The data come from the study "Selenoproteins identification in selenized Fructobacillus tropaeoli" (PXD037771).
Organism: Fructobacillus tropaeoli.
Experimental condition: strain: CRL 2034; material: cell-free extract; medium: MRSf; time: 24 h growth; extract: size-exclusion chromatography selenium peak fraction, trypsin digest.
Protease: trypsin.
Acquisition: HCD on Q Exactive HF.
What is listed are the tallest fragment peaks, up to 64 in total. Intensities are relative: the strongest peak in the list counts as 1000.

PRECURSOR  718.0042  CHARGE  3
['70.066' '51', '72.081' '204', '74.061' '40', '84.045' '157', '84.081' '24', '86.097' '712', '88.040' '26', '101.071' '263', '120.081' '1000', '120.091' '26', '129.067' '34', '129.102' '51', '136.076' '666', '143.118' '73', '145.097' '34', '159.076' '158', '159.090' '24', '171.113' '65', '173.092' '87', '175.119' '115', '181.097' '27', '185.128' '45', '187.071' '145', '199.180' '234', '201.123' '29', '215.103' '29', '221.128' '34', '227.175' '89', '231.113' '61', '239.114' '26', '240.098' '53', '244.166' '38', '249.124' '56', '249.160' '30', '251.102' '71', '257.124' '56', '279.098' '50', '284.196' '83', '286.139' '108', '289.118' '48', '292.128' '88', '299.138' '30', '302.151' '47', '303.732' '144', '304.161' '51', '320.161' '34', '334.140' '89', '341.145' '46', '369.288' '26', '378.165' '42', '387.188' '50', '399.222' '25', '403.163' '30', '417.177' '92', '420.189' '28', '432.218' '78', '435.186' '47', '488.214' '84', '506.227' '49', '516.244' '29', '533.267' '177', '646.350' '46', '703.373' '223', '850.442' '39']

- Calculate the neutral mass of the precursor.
  Evaluating 3 × (m/z − 1.00728) gives 2150.991 Da.

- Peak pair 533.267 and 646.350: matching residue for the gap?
  gap=113.083; residue=leucine or isoleucine (L/I); residue mass=113.084

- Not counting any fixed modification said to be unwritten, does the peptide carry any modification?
  No modifications to list.

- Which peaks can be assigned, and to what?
  m/z 120.081: immonium F
m/z 86.097: immonium L/I
m/z 136.076: immonium Y
m/z 101.071: immonium Q
m/z 703.373: y6
m/z 72.081: immonium V
m/z 533.267: y4
m/z 159.076: a2
m/z 84.045: immonium E-H2O
m/z 187.071: b2
m/z 175.119: y1
m/z 286.139: internal-AVD
m/z 417.177: b4-H2O
m/z 334.140: b3
m/z 292.128: internal-YQ
m/z 173.092: internal-TA
m/z 488.214: b5-H2O
m/z 432.218: y3
m/z 143.118: internal-AV-CO
m/z 251.102: internal-DY-CO
m/z 171.113: internal-AV
m/z 231.113: internal-FT-H2O
m/z 257.124: internal-QQ
m/z 249.124: internal-FT
m/z 304.161: y2
m/z 387.188: internal-TAVD
m/z 279.098: internal-DY
m/z 506.227: b5
m/z 435.186: b4
m/z 302.151: internal-AFT-H2O
m/z 646.350: y5
m/z 378.165: internal-VDY
m/z 74.061: immonium T
m/z 850.442: y7
m/z 320.161: internal-AFT
m/z 221.128: internal-FT-CO
m/z 145.097: internal-TA-CO
m/z 516.244: y4-NH3
m/z 215.103: internal-VD
m/z 420.189: internal-YQQ
m/z 88.040: a1

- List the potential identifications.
  DAFTAVDYYQQFGLTQER (99%)

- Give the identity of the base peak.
  The peak at m/z 120.081 is assigned to immonium F, which represents the immonium ion of phenylalanine.

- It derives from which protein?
  Aspartate carbamoyltransferase (pyrB, A0ABN9YWI0), residues 230 to 247.

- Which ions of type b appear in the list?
  b2, b3, b4 and b5.

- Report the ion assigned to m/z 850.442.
  The peak at m/z 850.442 is the ion y7, which here means the last 7 residues (FGLTQER), charge 1+.